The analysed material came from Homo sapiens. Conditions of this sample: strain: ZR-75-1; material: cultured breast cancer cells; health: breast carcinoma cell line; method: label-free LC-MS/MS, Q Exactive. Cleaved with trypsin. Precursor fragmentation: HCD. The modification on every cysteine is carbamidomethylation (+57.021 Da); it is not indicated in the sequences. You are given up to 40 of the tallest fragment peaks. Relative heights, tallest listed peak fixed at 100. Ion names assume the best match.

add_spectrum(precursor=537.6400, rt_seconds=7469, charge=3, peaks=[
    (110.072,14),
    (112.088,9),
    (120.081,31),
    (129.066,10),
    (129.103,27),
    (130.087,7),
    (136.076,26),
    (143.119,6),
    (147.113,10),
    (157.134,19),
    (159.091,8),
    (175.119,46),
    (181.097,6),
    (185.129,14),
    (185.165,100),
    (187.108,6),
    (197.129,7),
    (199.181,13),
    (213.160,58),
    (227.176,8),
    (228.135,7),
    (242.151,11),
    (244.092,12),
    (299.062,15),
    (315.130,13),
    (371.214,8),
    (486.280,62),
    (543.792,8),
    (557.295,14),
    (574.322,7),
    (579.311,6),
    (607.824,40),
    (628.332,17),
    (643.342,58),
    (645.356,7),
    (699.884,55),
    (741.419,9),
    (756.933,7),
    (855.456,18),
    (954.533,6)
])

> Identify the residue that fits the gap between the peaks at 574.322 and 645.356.
gap=71.034; residue=alanine (A); residue mass=71.037

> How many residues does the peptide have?
Residue count: 15.

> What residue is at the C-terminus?
Arginine, i.e. R.

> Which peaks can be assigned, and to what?
175.12: y1; 574.32: y4; 645.36: y5; 486.28: y8^2; 543.79: y9^2; 579.31: y10^2; 607.82: y11^2; 643.34: y12^2; 699.88: y13^2; 213.16: b2; 371.21: y3-17; 557.30: y4-17; 628.33: y5-17; 741.42: y6-17; 855.46: y7-17; 954.53: y8-17; 185.17: a2; 129.07: internal AG; 157.13: internal LA-28; 185.13: internal LA; 199.18: internal LL-28; 227.18: internal LL; 228.14: internal NL; 242.15: internal LAG; 244.09: internal GAD; 315.13: internal AGAD; 112.09: imm(R-17); 159.09: imm(W)

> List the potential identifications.
VLLAGADVNLAWGRR, 90%